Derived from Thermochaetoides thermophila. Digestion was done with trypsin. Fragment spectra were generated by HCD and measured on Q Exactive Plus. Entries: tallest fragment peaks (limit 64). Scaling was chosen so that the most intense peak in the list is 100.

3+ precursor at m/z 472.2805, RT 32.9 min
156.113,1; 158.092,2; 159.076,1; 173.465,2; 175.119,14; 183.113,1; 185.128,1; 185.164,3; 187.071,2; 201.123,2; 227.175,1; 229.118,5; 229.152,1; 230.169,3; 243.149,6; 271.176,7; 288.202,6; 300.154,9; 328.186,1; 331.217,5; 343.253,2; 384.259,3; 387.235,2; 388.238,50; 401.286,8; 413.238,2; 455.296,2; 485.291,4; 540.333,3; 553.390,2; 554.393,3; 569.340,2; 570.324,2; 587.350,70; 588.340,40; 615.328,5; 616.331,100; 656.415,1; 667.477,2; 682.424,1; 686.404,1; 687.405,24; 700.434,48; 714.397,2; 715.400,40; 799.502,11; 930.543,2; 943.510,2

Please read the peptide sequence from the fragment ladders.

Charge 3+ and m/z 472.2805 put the neutral mass of the precursor at 1413.820 Da.

For the y series, read from the C-terminus and start from water plus a proton (19.018):
y1 175.119: +156.101 = R
y2 288.202: +113.083 = L/I
y3 401.286: +113.084 = L/I
y? 587.350: +186.064 = tentatively W, or A + D, or E + G, order unknown
y? 700.434: +113.084 = L/I
y? 799.502: +99.068 = V
y? 930.543: +131.041 = M
From the end of the y ladder to the whole peptide (MH+): 484.28 = a gap (residues unknown)

b ions: N-terminus first, starting mass one proton (1.007):
b1 331.217: +330.210 = T with the terminal +229.16
b2 388.238: +57.021 = G
b3 485.291: +97.053 = P
b4 616.331: +131.040 = M
b5 715.400: +99.069 = V
b7 943.510: +228.110 = tentatively D + L/I, or E + V, or M + P, order unknown

Across the two ladders, b 943.510 to the complement of y 587.350: 115.03 = D
Across the two ladders, b 943.510 to the complement of y 401.286: 71.04 = A

The match is (+229.16)-TGPMVLDALLR (calculated mass 1413.822 Da). These steps cannot tell L from I.

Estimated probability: 99%
Marked peaks: y1 at 175.119, y2 at 288.202, y3 at 401.286, y5 at 587.350, y6 at 700.434, y7 at 799.502, y8 at 930.543, b1 at 331.217, b2 at 388.238, b3 at 485.291, b4 at 616.331, b5 at 715.400, b7 at 943.510, y1-NH3 at 158.092, y2-NH3 at 271.176, y3-NH3 at 384.259, y4-NH3 at 455.296, y5-H2O at 569.340, y5-NH3 at 570.324, y6-H2O at 682.424, a4 at 588.340, a5 at 687.405, internal DA-CO at 159.076, internal AL at 185.128, internal DA at 187.071, internal LD-CO at 201.123, internal LL at 227.175, internal LD at 229.118, internal LDA at 300.154, internal VLD at 328.186, internal LDAL at 413.238, intact tag at 230.169